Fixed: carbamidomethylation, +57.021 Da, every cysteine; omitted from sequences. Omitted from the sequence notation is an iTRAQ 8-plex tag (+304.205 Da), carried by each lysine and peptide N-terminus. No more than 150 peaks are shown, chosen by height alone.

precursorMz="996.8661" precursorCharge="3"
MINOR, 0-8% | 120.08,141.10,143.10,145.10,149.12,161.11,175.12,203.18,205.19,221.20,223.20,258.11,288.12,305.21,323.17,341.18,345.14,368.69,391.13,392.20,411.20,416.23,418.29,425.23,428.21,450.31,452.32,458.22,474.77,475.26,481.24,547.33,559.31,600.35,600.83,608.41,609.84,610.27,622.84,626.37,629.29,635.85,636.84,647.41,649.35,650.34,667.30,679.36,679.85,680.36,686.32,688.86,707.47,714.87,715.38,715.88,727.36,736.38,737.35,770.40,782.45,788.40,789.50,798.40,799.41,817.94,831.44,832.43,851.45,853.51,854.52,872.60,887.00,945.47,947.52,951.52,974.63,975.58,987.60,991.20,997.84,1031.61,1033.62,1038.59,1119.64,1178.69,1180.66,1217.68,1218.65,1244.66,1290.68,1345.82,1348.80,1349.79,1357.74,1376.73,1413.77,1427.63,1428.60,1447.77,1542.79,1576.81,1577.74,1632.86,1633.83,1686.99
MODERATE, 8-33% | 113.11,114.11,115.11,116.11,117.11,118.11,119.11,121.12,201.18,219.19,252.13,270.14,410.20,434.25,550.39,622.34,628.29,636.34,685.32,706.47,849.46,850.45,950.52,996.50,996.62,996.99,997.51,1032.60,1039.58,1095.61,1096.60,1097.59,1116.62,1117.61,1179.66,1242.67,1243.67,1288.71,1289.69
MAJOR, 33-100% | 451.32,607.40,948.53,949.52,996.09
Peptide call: ESQ(deam)SIVPATASAEGLFGGQM(ox)VGVK
P(correct): 50%
Not ruled out: ESQSIVPATASAEGLFGGQ(deam)M(ox)VGVK (20%)
These differ only in where the modification sits.
Identified fragments, assuming the first:
- tag reporter, 113.11
- tag reporter, 114.11
- tag reporter, 115.11
- tag reporter, 116.11
- tag reporter, 117.11
- tag reporter, 118.11
- tag reporter, 119.11
- tag reporter, 121.12
- int PAT-H2O, 252.13
- int AEG, 258.11
- int PAT, 270.14
- int SAE, 288.12
- int PATA, 341.18
- int SAEG, 345.14
- int PATAS, 428.21
- b1, 434.25
- y1, 451.32
- y1 isotope, 452.32
- y2, 550.39
- y3, 607.40
- y3 isotope, 608.41
- a3, 622.34
- b3, 650.34
- y4, 706.47
- y4 isotope, 707.47
- b4, 737.35
- b5-H2O, 832.43
- b5, 850.45
- b5 isotope, 851.45
- y5, 853.51
- b6, 949.52
- b6 isotope, 950.52
- b6 2nd isotope, 951.52
- parent-NH3+++, 991.20
- y8-CH4SO, 1031.61
- y7, 1038.59
- y8, 1095.61
- y8 isotope, 1096.60
- y8 2nd isotope, 1097.59
- b8, 1117.61
- y9-CH4SO, 1178.69
- b9, 1218.65
- y9, 1242.67
- b10, 1289.69
- b11, 1376.73
- b12, 1447.77
- b13, 1576.81
- b14, 1633.83

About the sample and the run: The analysed material came from Phaeodactylum tricornutum. Experimental condition: material: cells. The proteins underwent trypsin digestion. Measurements were performed with LTQ Orbitrap Velos as the instrument.